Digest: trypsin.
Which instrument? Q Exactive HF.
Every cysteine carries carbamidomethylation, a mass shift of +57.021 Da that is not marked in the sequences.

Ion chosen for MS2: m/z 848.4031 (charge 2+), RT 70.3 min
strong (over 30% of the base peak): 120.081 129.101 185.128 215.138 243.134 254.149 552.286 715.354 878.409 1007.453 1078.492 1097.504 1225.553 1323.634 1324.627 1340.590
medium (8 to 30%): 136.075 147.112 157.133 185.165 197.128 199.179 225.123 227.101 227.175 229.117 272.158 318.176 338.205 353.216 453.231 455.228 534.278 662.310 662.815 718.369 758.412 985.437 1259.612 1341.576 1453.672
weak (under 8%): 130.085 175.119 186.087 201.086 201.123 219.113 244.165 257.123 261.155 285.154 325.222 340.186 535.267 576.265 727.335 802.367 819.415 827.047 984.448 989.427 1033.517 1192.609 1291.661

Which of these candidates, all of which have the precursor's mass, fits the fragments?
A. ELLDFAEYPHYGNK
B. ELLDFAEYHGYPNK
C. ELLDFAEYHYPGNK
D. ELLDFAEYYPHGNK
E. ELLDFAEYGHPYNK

D

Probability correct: 0.99
Fragment assignments: 147.112 [y1], 261.155 [y2], 318.176 [y3], 455.228 [y4], 552.286 [y5], 715.354 [y6], 878.409 [y7], 1007.453 [y8], 1078.492 [y9], 1225.553 [y10], 1340.590 [y11], 1453.672 [y12], 727.335 [y12 2+], 243.134 [b2], 129.101 [y1-H2O], 130.085 [y1-NH3], 535.267 [y5-NH3], 225.123 [b2-H2O], 338.205 [b3-H2O], 453.231 [b4-H2O], 215.138 [a2], 199.179 [internal LL-CO], 201.086 [internal AE], 201.123 [internal LD-CO], 219.113 [internal FA], 227.175 [internal LL], 229.117 [internal LD], 120.081 [F immonium], 136.075 [Y immonium]